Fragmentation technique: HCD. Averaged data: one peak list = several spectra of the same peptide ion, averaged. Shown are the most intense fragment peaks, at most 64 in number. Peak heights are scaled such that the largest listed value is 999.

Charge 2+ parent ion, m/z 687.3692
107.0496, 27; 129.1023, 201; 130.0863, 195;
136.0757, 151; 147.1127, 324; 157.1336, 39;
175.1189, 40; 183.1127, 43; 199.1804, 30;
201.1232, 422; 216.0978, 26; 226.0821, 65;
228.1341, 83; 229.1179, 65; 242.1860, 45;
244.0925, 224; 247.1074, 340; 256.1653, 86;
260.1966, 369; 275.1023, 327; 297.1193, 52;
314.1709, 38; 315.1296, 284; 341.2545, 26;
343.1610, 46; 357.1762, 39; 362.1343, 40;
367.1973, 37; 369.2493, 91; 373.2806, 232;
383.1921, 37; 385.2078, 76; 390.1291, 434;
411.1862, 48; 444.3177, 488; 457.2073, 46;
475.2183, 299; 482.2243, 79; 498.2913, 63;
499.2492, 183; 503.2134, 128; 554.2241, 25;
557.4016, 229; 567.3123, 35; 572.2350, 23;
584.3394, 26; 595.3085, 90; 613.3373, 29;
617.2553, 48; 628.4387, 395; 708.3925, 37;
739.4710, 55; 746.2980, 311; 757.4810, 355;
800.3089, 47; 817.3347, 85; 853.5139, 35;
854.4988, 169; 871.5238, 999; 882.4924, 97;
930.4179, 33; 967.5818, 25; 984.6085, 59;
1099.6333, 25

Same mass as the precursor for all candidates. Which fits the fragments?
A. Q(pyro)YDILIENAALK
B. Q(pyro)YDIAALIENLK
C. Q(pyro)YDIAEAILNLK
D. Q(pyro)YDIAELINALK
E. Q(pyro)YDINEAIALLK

Select E (Q(pyro)YDINEAIALLK). The matched b and y ions number 8 for A, 8 for B, 8 for C, 8 for D and 17 for E.

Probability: 0.99
Explained peaks: 129.1023 -> y1-18, 130.0863 -> y1-17, 136.0757 -> imm Y, 147.1127 -> y1, 201.1232 -> int(DI-28), 216.0978 -> int(NE-28), 226.0821 -> int(NE-18), 228.1341 -> int(IN), 229.1179 -> int(DI), 242.1860 -> y2-18, 244.0925 -> int(NE), 247.1074 -> a2, 256.1653 -> int(AIA), 260.1966 -> y2, 275.1023 -> b2, 297.1193 -> int(NEA-18), 314.1709 -> int(EAI), 315.1296 -> int(NEA), 343.1610 -> int(DIN), 357.1762 -> int(INE), 362.1343 -> a3, 369.2493 -> int(AIAL), 373.2806 -> y3, 385.2078 -> int(EAIA), 390.1291 -> b3, 444.3177 -> y4, 475.2183 -> a4, 503.2134 -> b4, 557.4016 -> y5, 617.2553 -> b5, 628.4387 -> y6, 739.4710 -> y7-18, 746.2980 -> b6, 757.4810 -> y7, 800.3089 -> b7-17, 817.3347 -> b7, 853.5139 -> y8-18, 854.4988 -> y8-17, 871.5238 -> y8, 930.4179 -> b8, 967.5818 -> y9-17, 984.6085 -> y9, 1099.6333 -> y10